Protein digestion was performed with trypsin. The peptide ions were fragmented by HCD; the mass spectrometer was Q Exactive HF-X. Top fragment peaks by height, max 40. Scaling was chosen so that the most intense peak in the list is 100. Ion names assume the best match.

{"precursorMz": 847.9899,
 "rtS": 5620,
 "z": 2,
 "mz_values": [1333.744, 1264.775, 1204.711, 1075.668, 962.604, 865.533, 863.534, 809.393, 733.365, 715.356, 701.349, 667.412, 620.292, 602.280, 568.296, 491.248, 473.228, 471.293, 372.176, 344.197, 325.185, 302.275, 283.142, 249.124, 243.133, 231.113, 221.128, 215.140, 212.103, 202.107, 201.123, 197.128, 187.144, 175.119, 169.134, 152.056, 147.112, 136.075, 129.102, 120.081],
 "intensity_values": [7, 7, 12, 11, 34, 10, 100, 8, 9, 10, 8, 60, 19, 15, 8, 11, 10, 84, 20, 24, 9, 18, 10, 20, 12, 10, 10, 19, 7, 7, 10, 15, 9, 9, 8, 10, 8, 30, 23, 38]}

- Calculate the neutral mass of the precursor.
  Computed: 1693.965 Da. Method: (m/z − 1.00728) × 2.

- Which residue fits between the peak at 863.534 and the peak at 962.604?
  Difference 99.070, in line with valine (V) (residue mass 99.068).

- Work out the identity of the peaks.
  y1 = 147.112, y4 = 471.293, y6 = 667.412, y8 = 863.534, y9 = 962.604, y10 = 1075.668, y11 = 1204.711, b2 = 249.124, b4 = 491.248, b5 = 620.292, b6 = 733.365, y1-H2O = 129.102, b2-H2O = 231.113, b3-H2O = 344.197, b5-H2O = 602.280, b6-H2O = 715.356, a2 = 221.128, internal VP-CO = 169.134, internal TI-CO = 187.144, internal VP = 197.128, internal PN = 212.103, internal TI = 215.140, internal IE = 243.133, internal PNL = 325.185, internal IEE = 372.176, imm F = 120.081

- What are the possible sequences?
  FTIEEIVPVPVPNLK
Confidence in the match: 99%
Other candidates: none close